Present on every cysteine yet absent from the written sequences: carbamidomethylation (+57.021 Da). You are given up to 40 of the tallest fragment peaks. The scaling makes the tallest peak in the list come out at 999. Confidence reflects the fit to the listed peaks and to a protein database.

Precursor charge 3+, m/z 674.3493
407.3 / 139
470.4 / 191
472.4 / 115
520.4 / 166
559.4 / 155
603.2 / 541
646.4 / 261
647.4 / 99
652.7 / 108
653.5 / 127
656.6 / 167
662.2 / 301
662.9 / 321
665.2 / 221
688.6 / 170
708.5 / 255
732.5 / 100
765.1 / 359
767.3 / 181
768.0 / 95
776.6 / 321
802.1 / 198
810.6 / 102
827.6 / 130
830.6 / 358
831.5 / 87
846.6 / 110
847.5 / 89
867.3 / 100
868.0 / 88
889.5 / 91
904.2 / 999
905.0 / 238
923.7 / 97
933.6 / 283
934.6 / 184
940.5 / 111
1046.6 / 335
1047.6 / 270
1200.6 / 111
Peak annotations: {"472.4": "y4", "646.4": "y6 +SS", "889.5": "y9 +DGA", "776.6": "y15 2+", "470.4": "b4", "652.7": "b12 2+", "688.6": "b13 2+ +A", "867.3": "b17 2+", "802.1": "b16-H2O 2+", "559.4": "y5 or y11 2+", "647.4": "y6 M+1"}
Assignment: LGLWPSSYDLDGASSALLR
Estimated probability: 90%
PTMs: none
Formula: C91H141N23O29
Intensity explained: 22%
Cleavages seen: 6 of 18
Measured neutral mass: 2020.026 Da
Stretches of unproven order: L1-W4, P5-L10, D11-G12, A16-L17, L18-R19

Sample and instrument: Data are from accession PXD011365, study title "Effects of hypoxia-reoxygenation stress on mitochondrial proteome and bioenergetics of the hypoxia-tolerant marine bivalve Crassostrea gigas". Sample from Magallana gigas. Sample details: material: gill mitochondria; extract: phosphoprotein-enriched mitochondrial proteins. Digested with trypsin. Expect fragment mass errors of up to 0.5 m/z.